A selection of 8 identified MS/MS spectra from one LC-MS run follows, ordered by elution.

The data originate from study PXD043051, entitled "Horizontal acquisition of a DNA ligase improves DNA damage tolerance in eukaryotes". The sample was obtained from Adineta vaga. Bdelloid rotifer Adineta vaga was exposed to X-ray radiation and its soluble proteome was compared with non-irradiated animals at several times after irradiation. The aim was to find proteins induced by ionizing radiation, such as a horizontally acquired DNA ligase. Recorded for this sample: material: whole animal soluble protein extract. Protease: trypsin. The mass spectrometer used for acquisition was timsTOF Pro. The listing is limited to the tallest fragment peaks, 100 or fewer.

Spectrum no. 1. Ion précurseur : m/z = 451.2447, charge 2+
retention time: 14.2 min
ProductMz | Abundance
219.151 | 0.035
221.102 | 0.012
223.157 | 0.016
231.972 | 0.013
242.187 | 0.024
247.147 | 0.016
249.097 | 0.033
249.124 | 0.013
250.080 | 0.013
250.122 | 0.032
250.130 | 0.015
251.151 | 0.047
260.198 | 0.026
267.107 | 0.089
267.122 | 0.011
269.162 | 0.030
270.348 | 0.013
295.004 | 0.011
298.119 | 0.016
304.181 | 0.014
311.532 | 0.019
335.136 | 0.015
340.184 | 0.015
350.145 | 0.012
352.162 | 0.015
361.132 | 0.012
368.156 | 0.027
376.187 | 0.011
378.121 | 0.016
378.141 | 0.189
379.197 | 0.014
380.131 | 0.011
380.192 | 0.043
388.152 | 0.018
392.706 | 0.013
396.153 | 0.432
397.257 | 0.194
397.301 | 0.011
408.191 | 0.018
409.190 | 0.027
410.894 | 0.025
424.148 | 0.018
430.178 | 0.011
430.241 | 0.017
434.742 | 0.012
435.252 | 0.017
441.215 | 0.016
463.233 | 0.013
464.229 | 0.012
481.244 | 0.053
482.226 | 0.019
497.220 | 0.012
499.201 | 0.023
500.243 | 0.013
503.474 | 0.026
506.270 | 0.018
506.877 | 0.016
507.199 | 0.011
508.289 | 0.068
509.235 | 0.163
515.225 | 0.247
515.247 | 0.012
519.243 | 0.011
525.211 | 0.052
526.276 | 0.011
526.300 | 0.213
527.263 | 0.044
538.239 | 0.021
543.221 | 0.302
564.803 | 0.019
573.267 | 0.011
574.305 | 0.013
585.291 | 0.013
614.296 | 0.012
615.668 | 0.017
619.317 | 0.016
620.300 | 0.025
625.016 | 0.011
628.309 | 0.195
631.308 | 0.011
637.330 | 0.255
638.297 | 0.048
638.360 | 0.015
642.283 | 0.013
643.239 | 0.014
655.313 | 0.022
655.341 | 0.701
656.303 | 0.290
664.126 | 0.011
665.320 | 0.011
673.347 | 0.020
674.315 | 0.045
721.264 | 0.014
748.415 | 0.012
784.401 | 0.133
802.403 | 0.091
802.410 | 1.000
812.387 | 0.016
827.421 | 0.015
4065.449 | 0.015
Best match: VFEEHLK, fairly confident, 90%
Modifications: none
Bond coverage: 5 of 6
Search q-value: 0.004
Measured neutral mass: 900.475 Da
Fragment ions: 219.151 a2, 223.157 int. HL-CO, 242.187 y2-H2O, 247.147 b2, 249.097 int. EH-H2O, 251.151 int. HL, 260.198 y2, 267.107 int. EH, 376.187 b3, 378.141 int. EEH-H2O, 380.192 int. EHL, 392.706 y6-H2O^2+, 396.153 int. EEH, 397.257 y3, 508.289 y4-H2O, 509.235 int. EEHL, 526.300 y4, 543.221 int. FEEH, 614.296 a5, 637.330 y5-H2O, 642.283 b5, 655.341 y5, 784.401 y6-H2O, 802.410 y6

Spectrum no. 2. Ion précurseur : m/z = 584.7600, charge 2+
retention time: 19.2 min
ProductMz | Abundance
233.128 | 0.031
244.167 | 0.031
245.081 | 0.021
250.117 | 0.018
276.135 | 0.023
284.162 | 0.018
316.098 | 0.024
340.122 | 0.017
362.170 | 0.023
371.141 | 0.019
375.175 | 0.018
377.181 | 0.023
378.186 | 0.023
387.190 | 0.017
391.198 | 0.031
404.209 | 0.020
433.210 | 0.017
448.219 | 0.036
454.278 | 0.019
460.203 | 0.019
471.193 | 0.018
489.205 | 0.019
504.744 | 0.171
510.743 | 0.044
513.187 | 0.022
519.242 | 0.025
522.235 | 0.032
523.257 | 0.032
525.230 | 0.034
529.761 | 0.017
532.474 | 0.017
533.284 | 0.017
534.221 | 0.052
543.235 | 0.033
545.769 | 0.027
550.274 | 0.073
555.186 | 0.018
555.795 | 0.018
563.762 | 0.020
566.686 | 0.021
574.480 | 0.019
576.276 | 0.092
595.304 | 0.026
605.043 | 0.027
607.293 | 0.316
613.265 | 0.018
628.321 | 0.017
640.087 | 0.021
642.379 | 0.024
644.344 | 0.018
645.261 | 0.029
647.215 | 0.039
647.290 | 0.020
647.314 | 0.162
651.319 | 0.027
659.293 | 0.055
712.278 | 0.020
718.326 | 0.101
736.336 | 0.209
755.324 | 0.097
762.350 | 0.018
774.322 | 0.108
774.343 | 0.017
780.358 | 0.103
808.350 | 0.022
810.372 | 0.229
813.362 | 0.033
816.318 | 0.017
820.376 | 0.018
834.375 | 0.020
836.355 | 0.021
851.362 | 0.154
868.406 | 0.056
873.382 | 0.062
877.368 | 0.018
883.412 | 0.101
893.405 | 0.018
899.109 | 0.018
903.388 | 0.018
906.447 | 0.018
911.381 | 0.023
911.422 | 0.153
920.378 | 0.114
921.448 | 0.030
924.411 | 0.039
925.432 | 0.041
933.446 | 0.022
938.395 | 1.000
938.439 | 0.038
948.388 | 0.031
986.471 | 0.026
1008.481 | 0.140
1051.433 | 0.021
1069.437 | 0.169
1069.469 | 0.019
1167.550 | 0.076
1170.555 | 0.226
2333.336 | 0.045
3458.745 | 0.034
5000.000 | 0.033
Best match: VMSDEGFNNR, confident, 99%
Modifications: none
Bond coverage: 6 of 9
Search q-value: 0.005
Measured neutral mass: 1167.505 Da
Fragment ions: 550.274 y4, 607.293 y5, 718.326 y6-H2O, 736.336 y6, 851.362 y7, 920.378 y8-H2O, 938.395 y8, 1051.433 y9-H2O, 1069.437 y9

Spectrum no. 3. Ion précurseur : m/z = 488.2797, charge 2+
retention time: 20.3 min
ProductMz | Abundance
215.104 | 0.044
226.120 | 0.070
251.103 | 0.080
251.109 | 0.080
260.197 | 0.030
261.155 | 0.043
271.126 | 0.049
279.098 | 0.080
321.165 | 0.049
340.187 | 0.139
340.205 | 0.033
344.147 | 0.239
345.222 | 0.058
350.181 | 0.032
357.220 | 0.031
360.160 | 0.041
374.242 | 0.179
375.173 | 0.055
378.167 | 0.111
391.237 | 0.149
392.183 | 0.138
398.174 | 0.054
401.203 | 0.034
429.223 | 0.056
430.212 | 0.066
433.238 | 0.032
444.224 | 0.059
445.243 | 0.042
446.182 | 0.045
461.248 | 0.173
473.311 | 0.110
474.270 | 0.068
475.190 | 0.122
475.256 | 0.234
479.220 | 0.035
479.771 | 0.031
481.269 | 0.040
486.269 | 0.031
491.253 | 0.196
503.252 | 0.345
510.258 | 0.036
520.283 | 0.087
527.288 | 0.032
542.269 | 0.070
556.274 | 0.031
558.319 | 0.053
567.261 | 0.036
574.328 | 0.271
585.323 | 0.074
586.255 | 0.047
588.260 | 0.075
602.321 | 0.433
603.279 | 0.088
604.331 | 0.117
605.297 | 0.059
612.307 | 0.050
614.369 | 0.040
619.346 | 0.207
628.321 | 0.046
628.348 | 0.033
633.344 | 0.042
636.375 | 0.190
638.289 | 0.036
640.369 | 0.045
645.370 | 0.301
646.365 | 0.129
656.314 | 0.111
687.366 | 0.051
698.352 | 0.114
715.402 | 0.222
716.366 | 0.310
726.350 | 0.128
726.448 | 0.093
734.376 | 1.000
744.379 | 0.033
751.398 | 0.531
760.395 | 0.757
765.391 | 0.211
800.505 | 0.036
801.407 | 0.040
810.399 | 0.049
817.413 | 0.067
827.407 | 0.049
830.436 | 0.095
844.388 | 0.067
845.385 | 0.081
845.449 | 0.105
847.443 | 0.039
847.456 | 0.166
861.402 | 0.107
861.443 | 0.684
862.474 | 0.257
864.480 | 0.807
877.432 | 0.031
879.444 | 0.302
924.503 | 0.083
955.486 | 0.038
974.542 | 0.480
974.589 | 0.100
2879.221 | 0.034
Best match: KLDVEMIK, fairly confident, 95%
Modifications: none
Bond coverage: 6 of 7
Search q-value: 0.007
From protein: Band 7 domain-containing protein (EDS130_LOCUS42336, A0A815PF30)
Location: 426-433
Measured neutral mass: 974.545 Da
Fragment ions: 260.197 y2, 340.187 b3-NH3, 344.147 int. DVE, 357.220 b3, 360.160 int. VEM, 391.237 y3, 475.190 int. DVEM, 479.771 p-NH3^2+, 503.252 y4-NH3, 520.283 y4, 585.323 b5, 602.321 y5-NH3, 619.346 y5, 698.352 b6-H2O, 716.366 b6, 734.376 y6, 830.436 y7-NH3, 847.456 y7

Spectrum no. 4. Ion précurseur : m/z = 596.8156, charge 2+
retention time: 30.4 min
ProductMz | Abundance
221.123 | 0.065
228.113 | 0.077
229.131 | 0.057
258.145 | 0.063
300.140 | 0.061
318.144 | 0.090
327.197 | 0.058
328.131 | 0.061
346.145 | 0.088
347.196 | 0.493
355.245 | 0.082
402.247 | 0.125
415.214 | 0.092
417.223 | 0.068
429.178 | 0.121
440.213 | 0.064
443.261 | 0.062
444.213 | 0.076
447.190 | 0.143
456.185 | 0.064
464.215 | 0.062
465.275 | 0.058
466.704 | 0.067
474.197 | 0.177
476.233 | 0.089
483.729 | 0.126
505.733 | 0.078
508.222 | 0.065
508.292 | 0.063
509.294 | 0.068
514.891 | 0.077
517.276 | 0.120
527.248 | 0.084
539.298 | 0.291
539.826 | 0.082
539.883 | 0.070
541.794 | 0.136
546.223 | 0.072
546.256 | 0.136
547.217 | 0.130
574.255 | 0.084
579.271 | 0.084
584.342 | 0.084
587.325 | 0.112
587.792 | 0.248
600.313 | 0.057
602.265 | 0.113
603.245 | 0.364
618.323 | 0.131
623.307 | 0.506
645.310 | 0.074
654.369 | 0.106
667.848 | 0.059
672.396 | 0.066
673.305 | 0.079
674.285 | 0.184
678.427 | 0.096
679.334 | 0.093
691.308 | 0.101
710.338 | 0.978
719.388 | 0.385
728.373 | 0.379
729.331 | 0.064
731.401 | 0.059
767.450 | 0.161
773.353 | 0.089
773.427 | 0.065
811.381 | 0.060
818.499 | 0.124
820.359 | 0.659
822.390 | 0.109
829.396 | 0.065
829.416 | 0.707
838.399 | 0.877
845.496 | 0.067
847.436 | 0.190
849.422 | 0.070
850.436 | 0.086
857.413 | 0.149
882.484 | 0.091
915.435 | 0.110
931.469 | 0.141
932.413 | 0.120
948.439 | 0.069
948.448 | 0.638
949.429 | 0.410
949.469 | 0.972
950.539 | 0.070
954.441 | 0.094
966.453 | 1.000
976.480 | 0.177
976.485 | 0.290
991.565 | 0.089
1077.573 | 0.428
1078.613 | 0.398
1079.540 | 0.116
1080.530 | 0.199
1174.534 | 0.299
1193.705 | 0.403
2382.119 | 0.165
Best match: LLQQSFEAEK, confident, 99%
Modifications: none
Bond coverage: 7 of 9
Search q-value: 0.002
Measured neutral mass: 1191.617 Da
Fragment ions: 258.145 y2-H2O, 347.196 y3, 465.275 b4-H2O, 476.233 y4, 483.729 y8^2+, 623.307 y5, 710.338 y6, 829.416 b7-NH3, 838.399 y7, 948.439 y8-H2O, 949.429 y8-NH3, 966.453 y8, 1079.540 y9

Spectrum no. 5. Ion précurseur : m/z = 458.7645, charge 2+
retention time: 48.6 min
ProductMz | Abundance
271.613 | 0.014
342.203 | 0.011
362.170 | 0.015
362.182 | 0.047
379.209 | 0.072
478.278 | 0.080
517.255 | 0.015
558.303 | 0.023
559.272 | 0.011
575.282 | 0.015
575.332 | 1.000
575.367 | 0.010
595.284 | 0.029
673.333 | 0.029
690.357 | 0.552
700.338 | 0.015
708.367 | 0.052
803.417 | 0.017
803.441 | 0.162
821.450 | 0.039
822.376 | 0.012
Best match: IIDPVFGR, fairly confident, 95%
Modifications: none
Bond coverage: 5 of 7
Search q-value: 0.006
Measured neutral mass: 915.514 Da
Fragment ions: 342.203 b3, 362.182 y3-NH3, 379.209 y3, 478.278 y4, 558.303 y5-NH3, 575.332 y5, 673.333 y6-NH3, 690.357 y6, 803.441 y7

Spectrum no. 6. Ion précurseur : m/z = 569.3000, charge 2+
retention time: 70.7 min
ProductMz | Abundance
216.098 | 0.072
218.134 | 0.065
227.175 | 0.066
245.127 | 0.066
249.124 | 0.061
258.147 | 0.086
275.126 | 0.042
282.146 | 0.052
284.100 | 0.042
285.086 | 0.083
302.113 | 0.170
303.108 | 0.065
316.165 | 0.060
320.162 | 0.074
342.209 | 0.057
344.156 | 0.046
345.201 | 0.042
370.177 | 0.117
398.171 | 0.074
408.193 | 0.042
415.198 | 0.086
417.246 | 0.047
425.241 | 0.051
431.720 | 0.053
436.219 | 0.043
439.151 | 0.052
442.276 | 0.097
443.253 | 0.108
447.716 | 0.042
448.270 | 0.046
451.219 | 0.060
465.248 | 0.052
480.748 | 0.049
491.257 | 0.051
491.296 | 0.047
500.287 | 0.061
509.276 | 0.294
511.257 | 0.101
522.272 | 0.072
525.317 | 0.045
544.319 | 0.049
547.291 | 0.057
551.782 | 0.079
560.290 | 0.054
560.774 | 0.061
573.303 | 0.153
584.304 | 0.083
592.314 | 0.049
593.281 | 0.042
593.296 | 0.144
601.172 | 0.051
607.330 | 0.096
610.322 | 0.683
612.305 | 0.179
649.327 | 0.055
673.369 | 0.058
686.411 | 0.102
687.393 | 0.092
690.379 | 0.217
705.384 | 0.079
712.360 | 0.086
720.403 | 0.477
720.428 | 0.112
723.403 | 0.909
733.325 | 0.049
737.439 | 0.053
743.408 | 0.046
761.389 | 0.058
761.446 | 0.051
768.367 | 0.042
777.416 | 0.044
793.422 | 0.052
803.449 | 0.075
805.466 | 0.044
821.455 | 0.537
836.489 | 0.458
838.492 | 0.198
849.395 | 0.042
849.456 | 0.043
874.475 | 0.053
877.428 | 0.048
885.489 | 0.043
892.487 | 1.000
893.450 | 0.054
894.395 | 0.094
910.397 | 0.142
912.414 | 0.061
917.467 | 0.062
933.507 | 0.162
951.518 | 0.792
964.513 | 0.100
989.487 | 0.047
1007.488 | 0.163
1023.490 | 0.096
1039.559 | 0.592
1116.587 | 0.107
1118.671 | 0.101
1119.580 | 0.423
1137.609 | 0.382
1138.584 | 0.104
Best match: WDLLTFSQK, fairly confident, 90%
Modifications: none
Bond coverage: 5 of 8
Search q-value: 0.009
Measured neutral mass: 1136.585 Da
Fragment ions: 258.147 y2-NH3, 284.100 b2-H2O, 302.113 b2, 415.198 b3, 443.253 int. DLLT, 491.257 y4-H2O, 509.276 y4, 560.290 p-H2O^2+, 592.314 y5-H2O, 593.296 y5-NH3, 610.322 y5, 705.384 y6-H2O, 723.403 y6, 836.489 y7, 933.507 y8-H2O, 951.518 y8

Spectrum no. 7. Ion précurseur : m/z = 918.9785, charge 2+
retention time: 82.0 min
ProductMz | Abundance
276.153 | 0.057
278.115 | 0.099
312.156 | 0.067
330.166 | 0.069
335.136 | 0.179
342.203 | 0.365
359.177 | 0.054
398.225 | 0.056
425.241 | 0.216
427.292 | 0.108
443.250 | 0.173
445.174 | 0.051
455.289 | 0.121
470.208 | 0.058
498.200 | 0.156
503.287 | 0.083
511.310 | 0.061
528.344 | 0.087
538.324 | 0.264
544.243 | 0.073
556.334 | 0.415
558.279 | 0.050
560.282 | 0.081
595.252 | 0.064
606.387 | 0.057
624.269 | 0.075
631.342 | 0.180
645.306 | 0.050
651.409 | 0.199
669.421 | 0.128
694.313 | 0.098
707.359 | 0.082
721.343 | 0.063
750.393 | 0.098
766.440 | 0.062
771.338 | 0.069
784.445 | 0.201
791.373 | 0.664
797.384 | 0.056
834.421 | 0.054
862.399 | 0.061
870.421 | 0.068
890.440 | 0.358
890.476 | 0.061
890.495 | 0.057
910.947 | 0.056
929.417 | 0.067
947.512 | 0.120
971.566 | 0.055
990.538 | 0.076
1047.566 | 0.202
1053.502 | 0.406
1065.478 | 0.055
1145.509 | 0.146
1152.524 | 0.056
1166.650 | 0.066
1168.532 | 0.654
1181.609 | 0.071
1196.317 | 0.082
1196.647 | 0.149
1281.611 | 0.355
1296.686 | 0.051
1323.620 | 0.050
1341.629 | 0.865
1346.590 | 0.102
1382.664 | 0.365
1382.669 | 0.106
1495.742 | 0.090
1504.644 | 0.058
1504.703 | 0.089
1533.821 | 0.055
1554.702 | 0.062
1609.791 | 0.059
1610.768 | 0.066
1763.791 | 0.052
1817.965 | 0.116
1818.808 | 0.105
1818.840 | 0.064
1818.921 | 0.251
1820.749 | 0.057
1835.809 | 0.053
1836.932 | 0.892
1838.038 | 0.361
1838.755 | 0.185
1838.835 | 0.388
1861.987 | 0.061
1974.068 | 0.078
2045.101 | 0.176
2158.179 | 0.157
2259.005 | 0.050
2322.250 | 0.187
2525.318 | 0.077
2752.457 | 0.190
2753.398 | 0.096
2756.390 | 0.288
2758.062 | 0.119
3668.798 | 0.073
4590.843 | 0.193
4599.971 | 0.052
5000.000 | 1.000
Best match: LLDLTLEYVC[Carbamidomethyl]QNIDK, fairly confident, 90%
Modifications: carbamidomethylation on C10
Bond coverage: 5 of 14
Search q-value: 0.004
Measured neutral mass: 1835.942 Da
Fragment ions: 342.203 b3, 427.292 a4, 455.289 b4, 528.344 a5, 538.324 b5-H2O, 556.334 b5, 651.409 b6-H2O, 669.421 b6, 797.384 y13-NH3^2+, 1168.532 y9, 1281.611 y10, 1382.664 y11, 1495.742 y12, 1610.768 y13, 1836.932 p

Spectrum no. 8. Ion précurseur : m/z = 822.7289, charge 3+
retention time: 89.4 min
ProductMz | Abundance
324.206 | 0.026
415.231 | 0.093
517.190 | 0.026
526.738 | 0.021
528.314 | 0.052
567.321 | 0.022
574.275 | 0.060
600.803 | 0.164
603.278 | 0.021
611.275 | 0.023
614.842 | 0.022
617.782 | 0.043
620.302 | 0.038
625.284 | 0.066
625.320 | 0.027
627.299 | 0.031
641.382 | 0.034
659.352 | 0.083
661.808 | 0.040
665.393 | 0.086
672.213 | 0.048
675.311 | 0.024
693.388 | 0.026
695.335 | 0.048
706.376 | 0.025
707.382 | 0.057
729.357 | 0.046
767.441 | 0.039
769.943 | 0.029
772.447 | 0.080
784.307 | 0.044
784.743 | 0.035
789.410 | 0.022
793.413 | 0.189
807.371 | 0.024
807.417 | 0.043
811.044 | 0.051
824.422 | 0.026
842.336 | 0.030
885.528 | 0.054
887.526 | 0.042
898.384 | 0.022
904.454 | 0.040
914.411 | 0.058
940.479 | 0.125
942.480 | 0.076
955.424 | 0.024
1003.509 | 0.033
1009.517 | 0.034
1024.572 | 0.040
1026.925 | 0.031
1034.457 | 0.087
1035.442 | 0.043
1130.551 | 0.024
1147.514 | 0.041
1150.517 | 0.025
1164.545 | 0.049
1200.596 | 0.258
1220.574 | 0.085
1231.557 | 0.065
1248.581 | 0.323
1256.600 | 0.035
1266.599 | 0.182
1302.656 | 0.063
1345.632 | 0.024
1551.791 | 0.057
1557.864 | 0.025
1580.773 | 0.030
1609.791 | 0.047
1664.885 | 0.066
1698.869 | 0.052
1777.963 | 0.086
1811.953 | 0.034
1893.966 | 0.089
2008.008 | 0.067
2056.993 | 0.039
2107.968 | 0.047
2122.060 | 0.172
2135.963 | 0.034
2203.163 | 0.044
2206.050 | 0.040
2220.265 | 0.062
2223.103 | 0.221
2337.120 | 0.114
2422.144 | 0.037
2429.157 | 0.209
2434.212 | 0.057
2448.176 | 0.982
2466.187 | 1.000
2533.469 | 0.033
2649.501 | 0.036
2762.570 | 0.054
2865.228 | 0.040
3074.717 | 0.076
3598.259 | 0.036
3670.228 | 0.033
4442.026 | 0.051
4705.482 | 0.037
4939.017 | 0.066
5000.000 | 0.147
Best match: QDSNDEILHLTPYFSTMDLVK, fairly confident, 85%
Modifications: none
Bond coverage: 9 of 20
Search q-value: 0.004
Measured neutral mass: 2465.165 Da
Fragment ions: 526.738 b9^2+, 574.275 b10-H2O^2+, 600.803 y10^2+, 625.284 b11-NH3^2+, 672.213 b6-NH3, 706.376 y6, 784.307 b7-H2O, 793.413 y7, 824.422 y14-NH3^2+, 898.384 b8-NH3, 940.479 y8, 1034.457 b9-H2O, 1035.442 b9-NH3, 1200.596 y10, 1248.581 b11-H2O, 1266.599 b11, 1345.632 b12-H2O, 1551.791 y13, 1664.885 y14, 1777.963 y15, 2206.050 y19-NH3, 2223.103 y19, 2466.187 p